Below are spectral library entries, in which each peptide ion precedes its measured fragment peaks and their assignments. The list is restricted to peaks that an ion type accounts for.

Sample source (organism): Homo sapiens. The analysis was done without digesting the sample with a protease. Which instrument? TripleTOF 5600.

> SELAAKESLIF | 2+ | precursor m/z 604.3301
mz[84.081] = 27 immonium K-NH3
mz[120.082] = 61 immonium F
mz[166.087] = 35 y1
mz[189.086] = 34 a2
mz[199.074] = 9 b2-H2O
mz[217.081] = 100 b2
mz[279.177] = 24 y2
mz[302.168] = 11 a3
mz[312.157] = 9 b3-H2O
mz[330.165] = 36 b3
mz[383.195] = 12 b4-H2O
mz[401.198] = 12 b4
mz[458.263] = 10 int. KESL
mz[465.266] = 12 b9 2+
mz[472.240] = 10 b5
mz[572.341] = 12 a6
mz[582.328] = 17 b6-H2O
mz[600.336] = 16 b6
mz[729.382] = 24 b7
mz[798.400] = 13 b8-H2O
mz[816.403] = 27 b8
mz[817.420] = 17 b8 13C
mz[878.519] = 17 y8
mz[901.505] = 12 a9
mz[911.469] = 18 b9-H2O
mz[929.497] = 30 b9
mz[991.580] = 9 y9
mz[1042.559] = 29 b10
Estimated probability: 99%

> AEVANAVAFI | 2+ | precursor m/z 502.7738
mz[120.083] = 95 immonium F
mz[132.104] = 35 y1
mz[201.089] = 47 b2
mz[242.151] = 9 int. AVA
mz[279.172] = 89 y2
mz[300.150] = 27 b3
mz[350.212] = 12 y3
mz[356.191] = 39 int. VANA
mz[371.185] = 24 b4
mz[467.241] = 11 b5-H2O
mz[468.209] = 32 b5-NH3
mz[485.217] = 16 b5
mz[539.259] = 58 b6-NH3
mz[556.276] = 100 b6
mz[638.316] = 24 b7-NH3
mz[655.327] = 56 b7
mz[709.354] = 43 b8-NH3
mz[726.392] = 92 b8
mz[856.450] = 33 b9-NH3
mz[873.431] = 20 b9
Estimated probability: 99%